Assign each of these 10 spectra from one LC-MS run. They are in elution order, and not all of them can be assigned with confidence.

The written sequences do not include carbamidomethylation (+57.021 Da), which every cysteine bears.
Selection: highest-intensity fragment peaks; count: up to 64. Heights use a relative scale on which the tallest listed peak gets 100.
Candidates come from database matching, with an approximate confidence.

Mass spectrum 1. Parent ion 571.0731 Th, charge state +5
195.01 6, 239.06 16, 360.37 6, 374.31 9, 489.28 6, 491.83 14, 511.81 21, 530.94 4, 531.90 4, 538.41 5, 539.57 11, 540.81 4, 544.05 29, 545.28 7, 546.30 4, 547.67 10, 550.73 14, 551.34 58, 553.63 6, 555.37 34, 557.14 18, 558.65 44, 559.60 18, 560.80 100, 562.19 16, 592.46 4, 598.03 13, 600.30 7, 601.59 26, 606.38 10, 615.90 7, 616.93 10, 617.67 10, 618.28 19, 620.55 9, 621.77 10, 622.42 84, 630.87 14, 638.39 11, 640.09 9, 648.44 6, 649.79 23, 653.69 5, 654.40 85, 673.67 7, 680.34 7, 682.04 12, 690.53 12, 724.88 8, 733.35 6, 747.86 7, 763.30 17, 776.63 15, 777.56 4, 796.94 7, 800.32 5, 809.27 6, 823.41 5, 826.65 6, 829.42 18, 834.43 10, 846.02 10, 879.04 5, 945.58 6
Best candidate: THGAPTDEVRHVGDM[+15.9949]GNVKTDEN[+0.9840]GVAK, probability 95%
Precursor error: +3.1 ppm | Neutral mass: 2850.329 Da | Residues the ladder does not order: T1-H2, G3-T6, V9-H11, G16-V18, V25-K27
Peak assignments:
- 239.06: b2
- 374.31: y4
- 489.28: y5
- 491.83: b14+++
- 551.34: y16+++
- 600.30: y6-H2O
- 601.59: b11++
- 616.93: y12++
- 618.28: y6
- 630.87: b18+++
- 680.34: b7
- 690.53: y13++
- 724.88: y20+++
- 733.35: y7
- 747.86: y14++
- 763.30: y21+++
- 776.63: y15++
- 809.27: b8
- 834.43: y8
- 846.02: b24+++

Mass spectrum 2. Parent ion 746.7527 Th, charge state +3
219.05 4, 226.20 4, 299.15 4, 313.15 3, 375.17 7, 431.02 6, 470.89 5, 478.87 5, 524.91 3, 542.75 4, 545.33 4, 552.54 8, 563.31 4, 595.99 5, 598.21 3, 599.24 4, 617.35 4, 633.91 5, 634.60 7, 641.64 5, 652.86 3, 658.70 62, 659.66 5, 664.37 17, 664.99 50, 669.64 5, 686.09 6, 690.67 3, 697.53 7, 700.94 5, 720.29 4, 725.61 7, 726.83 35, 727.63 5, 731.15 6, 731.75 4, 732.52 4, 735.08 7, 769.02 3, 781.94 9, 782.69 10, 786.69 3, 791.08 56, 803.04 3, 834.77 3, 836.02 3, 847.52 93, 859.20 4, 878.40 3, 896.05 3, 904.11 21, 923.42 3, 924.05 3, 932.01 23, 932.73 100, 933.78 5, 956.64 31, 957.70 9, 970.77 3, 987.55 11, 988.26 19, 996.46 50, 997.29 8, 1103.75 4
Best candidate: FVQGLLQNAAANAEAK[+4.0251]GLDATK[+4.0251], probability 99%
Precursor error: +4.8 ppm | Neutral mass: 2237.236 Da | Residues the ladder does not order: F1-V2, N8-A9, N12-K22
Peak assignments:
- 219.05: a2
- 375.17: b3
- 545.33: b5
- 563.31: y11++
- 634.60: y13++
- 664.99: y20+++
- 726.83: y15++
- 781.94: y16-H2O++
- 791.08: y16++
- 847.52: y17++
- 904.11: y18++
- 932.73: y19++
- 987.55: y20-H2O++
- 996.46: y20++

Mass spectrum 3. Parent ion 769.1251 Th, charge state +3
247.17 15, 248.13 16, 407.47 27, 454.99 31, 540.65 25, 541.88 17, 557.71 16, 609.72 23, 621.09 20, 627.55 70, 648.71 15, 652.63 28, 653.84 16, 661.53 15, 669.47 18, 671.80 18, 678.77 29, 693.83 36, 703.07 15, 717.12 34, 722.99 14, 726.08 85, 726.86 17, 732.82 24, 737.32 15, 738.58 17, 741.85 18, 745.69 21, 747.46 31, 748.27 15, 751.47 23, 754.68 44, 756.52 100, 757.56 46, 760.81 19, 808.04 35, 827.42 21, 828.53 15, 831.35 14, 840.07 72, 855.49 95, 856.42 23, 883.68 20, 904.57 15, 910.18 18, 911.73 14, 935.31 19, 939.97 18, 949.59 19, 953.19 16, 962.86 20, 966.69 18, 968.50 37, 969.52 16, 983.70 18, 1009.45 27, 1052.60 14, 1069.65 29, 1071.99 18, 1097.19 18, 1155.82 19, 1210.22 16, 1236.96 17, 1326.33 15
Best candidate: AGKGLIKVN[+0.9840]GSPITLVEPEILR, probability 65%
Neutral mass: 2304.353 Da
Peak assignments:
- 627.55: y5
- 669.47: b14++
- 717.12: b15-H2O++
- 726.08: b15++
- 745.69: y21+++
- 756.52: y6
- 757.56: y6 isotope
- 840.07: b17++
- 855.49: y7
- 856.42: y7 isotope
- 883.68: y16++
- 939.97: y17++
- 953.19: b19++
- 968.50: y8
- 969.52: y8 isotope
- 1052.60: y9-NH3
- 1069.65: y9
- 1236.96: b13

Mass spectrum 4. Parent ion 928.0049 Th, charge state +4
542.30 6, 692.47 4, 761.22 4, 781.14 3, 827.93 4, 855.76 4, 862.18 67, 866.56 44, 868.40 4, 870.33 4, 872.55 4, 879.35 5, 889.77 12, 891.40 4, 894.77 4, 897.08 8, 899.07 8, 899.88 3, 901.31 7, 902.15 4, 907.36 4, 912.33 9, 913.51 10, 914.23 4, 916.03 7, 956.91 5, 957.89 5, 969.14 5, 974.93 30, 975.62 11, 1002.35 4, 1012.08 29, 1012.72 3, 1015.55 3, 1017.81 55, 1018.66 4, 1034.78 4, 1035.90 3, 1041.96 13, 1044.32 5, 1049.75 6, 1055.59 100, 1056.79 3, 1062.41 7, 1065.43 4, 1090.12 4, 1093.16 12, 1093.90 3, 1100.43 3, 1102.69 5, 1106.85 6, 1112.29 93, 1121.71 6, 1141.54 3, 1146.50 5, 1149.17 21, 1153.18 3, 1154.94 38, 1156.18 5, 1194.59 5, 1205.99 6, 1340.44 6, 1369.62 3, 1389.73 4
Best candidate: FVQGLLQNAAANAEAKGLDATKLYVSHIQVNQAPK with an M+1 precursor, probability 55% or FVQGLLQN[+0.9840]AAANAEAKGLDATKLYVSHIQVNQAPK, probability 5% or FVQGLLQNAAAN[+0.9840]AEAKGLDATKLYVSHIQVNQAPK, probability 5%
Neutral mass: 3707.990 Da (M+1 peak)
Peak assignments for the first candidate:
- 889.77: y25+++
- 899.07: b18++ or y16++
- 913.51: y26+++
- 974.93: y28+++
- 975.62: b28+++
- 1017.81: y29+++
- 1041.96: y19++
- 1055.59: y30+++
- 1093.16: y31+++
- 1112.29: y32+++
- 1121.71: y10
- 1154.94: y33+++

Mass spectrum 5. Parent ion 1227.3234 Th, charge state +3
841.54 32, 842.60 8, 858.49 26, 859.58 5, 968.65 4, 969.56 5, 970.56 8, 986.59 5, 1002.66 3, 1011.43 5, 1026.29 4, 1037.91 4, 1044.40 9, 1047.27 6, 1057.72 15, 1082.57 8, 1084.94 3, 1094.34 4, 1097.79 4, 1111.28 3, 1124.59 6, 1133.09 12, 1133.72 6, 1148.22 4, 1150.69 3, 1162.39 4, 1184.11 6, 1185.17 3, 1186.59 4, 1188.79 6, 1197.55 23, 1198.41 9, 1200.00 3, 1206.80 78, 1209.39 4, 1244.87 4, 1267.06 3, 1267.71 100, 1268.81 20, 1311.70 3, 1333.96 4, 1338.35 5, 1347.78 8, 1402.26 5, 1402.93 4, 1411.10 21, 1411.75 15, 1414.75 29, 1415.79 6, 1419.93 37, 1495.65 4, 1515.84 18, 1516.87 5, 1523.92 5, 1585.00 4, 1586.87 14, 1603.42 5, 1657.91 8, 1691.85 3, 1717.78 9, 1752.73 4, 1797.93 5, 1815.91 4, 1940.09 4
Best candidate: IIVFPRDGKAPEAEQVLSAAATFPIAQPATDVEAR with an M+1 precursor, probability 98%
Neutral mass: 3678.948 Da (M+1 peak) | Residues the ladder does not order: I1-D7, G8-A10, P11-E14, Q15-L17, S18-A19, P24-I25, P28-D31, V32-E33, A34-R35
Peak assignments:
- 841.54: b7
- 842.60: b7 isotope
- 858.49: y8
- 859.58: y8 isotope
- 969.56: y9-NH3
- 986.59: y9
- 1047.27: b20++
- 1057.72: y10
- 1082.57: b21++
- 1097.79: b10
- 1133.09: b22++
- 1197.55: b23-H2O++
- 1206.80: b23++
- 1267.71: y12
- 1268.81: y12 isotope
- 1311.70: b25++
- 1414.75: y13
- 1415.79: y13 isotope
- 1419.93: y28++
- 1515.84: y14
- 1516.87: y14 isotope
- 1523.92: b14
- 1586.87: y15
- 1603.42: b31++
- 1657.91: y16
- 1717.78: b33++
- 1797.93: y18-H2O
- 1815.91: y18

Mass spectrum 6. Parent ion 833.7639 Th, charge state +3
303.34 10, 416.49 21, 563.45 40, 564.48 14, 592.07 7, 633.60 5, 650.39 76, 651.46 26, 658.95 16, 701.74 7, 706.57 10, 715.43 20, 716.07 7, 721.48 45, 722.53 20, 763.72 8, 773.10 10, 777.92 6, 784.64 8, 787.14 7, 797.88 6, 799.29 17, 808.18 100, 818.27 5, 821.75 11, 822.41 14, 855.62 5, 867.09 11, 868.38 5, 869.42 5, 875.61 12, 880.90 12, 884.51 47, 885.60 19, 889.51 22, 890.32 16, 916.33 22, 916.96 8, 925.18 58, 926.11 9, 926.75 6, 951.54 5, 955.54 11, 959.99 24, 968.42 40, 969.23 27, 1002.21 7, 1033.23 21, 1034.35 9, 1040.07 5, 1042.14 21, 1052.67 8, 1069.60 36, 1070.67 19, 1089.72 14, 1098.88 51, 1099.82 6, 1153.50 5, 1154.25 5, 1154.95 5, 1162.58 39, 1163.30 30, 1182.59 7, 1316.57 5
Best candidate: AGVSVRDVAAQDFINAYASFLQR with an M+1 precursor, probability 90%
Neutral mass: 2498.270 Da (M+1 peak) | Residues the ladder does not order: A1-A9, Q11-F13
Peak assignments:
- 303.34: y2
- 563.45: y4
- 564.48: y4 isotope
- 592.07: y10++
- 650.39: y5
- 651.46: y5 isotope
- 658.95: b13++
- 706.57: b14-H2O++
- 715.43: b14++
- 721.48: y6
- 722.53: y6 isotope
- 777.92: y13-H2O++
- 787.14: y13++
- 808.18: b16++
- 822.41: y14++
- 855.62: b9
- 884.51: y7
- 885.60: y7 isotope
- 889.51: b17++
- 925.18: b18++
- 955.54: y8
- 968.42: b19++
- 1033.23: b20-H2O++
- 1042.14: b20++
- 1052.67: y9-NH3
- 1069.60: y9
- 1070.67: y9 isotope
- 1089.72: b21-H2O++
- 1098.88: b21++
- 1162.58: b22++
- 1182.59: y10
- 1316.57: b13

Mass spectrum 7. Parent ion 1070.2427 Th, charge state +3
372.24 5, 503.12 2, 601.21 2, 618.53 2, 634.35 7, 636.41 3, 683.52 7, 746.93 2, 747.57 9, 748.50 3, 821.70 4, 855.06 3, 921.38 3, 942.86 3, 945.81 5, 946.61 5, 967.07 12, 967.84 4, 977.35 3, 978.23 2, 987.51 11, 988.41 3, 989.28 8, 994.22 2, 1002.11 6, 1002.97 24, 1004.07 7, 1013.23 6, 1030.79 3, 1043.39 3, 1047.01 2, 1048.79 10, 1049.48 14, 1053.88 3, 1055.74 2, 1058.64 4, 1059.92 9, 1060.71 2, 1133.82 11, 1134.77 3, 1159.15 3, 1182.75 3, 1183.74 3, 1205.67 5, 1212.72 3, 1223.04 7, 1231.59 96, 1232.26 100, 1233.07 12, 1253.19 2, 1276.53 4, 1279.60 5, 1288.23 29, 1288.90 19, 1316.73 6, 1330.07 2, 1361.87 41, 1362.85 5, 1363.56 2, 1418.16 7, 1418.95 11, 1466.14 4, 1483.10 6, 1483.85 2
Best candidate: MIEIM[+15.9949]LPVFDAPQNLVEQAK[+4.0251]LTAATNAK[+4.0251]Q, probability 80% or M[+15.9949]IEIMLPVFDAPQNLVEQAK[+4.0251]LTAATNAK[+4.0251]Q, probability 15%
Neutral mass: 3207.706 Da
Peak assignments for the first candidate:
- 634.35: b5
- 636.41: y6
- 747.57: b6
- 748.50: b6 isotope
- 921.38: y9
- 967.07: y18++
- 989.28: y27+++
- 1002.97: y19++
- 1059.92: y20++
- 1133.82: y21++
- 1205.67: b10
- 1231.59: y23++
- 1276.53: b11
- 1288.23: y24++
- 1361.87: y25++

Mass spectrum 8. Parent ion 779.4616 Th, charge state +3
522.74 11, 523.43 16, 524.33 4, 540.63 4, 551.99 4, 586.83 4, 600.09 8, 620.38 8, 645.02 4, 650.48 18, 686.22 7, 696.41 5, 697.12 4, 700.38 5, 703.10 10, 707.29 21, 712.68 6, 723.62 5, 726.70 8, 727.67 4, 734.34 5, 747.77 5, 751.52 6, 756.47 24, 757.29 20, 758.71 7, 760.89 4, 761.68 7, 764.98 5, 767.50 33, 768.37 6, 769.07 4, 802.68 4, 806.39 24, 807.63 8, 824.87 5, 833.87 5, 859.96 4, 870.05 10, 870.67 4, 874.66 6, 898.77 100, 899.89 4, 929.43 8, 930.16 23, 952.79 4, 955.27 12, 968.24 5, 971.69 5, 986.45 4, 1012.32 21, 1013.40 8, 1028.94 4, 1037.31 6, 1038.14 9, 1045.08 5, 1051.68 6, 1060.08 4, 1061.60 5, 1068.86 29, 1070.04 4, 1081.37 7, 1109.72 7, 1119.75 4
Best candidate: QAINLGQVVLTPLTFALPRGAR with an M+1 precursor, probability 98%
Neutral mass: 2335.363 Da (M+1 peak) | Residues the ladder does not order: Q1-A2, Q7-V8, V9-L10, T11-R22
Peak assignments:
- 523.43: b5-NH3
- 524.33: b5-NH3 isotope
- 650.48: y12++
- 707.29: b7-H2O or y13++
- 756.47: y14++
- 806.39: b8-H2O or y15++
- 870.05: y16++
- 898.77: y17++
- 930.16: b18-H2O++
- 955.27: y18++
- 1012.32: y19++
- 1068.86: y20++

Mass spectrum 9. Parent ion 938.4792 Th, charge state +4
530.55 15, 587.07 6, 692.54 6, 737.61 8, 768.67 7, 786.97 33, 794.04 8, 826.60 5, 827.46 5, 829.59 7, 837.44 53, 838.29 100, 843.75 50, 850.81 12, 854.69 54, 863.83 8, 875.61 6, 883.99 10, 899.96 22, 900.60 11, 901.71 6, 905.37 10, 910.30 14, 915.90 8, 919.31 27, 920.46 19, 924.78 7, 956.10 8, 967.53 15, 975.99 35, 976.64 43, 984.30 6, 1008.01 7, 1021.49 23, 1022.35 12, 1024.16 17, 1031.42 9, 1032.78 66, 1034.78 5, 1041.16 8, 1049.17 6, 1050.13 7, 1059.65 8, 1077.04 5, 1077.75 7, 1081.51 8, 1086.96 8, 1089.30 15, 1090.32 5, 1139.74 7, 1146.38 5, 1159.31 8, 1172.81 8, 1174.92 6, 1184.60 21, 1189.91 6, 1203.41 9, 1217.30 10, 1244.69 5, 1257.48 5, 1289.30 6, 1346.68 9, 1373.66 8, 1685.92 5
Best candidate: VVDETDAEPKFIDIIINEGDSYLLPGNVPHSPVR with an M+2 precursor, probability 45% or VVDETDAEPKFIDIIIN[+0.9840]EGDSYLLPGNVPHSPVR with an M+1 precursor, probability 20% or VVDETDAEPKFIDIIINEGDSYLLPGN[+0.9840]VPHSPVR with an M+1 precursor, probability 20%
Neutral mass: 3749.888 Da (M+2 peak)
Peak assignments for the first candidate:
- 530.55: y10++
- 587.07: y11++
- 692.54: y6
- 768.67: y14++
- 786.97: b14++
- 843.75: b15++
- 854.69: y16++
- 899.96: b16++
- 905.37: y8
- 919.31: y17++
- 975.99: y18++
- 1021.49: b18++
- 1032.78: y19++
- 1041.16: b19-H2O++
- 1050.13: b19++
- 1059.65: y10
- 1089.30: y20++
- 1159.31: b32+++
- 1172.81: y11
- 1184.60: y32+++
- 1203.41: y22++
- 1217.30: y33+++
- 1289.30: b23++
- 1685.92: b15

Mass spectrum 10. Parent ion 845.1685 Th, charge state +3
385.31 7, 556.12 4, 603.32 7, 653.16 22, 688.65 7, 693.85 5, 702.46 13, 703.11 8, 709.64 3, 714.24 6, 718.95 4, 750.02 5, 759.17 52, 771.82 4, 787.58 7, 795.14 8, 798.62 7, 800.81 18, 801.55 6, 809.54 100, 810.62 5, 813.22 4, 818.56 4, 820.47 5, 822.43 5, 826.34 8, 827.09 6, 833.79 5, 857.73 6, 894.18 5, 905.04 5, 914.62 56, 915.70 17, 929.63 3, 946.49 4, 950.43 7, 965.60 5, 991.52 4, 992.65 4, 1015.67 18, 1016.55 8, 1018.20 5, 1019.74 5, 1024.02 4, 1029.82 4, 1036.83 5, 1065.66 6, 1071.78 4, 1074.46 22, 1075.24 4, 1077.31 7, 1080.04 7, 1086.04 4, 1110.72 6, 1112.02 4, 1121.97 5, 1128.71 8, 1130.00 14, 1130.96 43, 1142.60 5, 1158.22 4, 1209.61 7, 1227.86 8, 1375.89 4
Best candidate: AGVPRQAINLGQVVLTPLTFALPR with an M+2 precursor, probability 85%
Neutral mass: 2532.484 Da (M+2 peak) | Residues the ladder does not order: A1-N9, L10-V13, P17-A21, P23-R24
Peak assignments:
- 385.31: y3
- 653.16: b13++
- 702.46: b14++
- 759.17: b15++
- 800.81: b16-H2O++
- 809.54: b16++
- 813.22: y15++
- 914.62: y8
- 915.70: y8 isotope
- 1015.67: y9
- 1016.55: y9 isotope
- 1074.46: b21++
- 1110.72: y10-H2O
- 1128.71: y10
- 1130.96: b22++
- 1227.86: y11

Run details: The sample under study is from Saccharomyces cerevisiae. Light (control) and heavy Arg/Lys (nitrite-treated) whole-cell protein mixed equally, non-reducing SDS-PAGE, gel slices reduced, alkylated, trypsin-digested; nano-LC C18 gradient on LTQ-Orbitrap XL, top-3 CID MS/MS. The proteins underwent trypsin digestion. The fragments were produced by CID. Fragment m/z values are accurate only to about 0.5.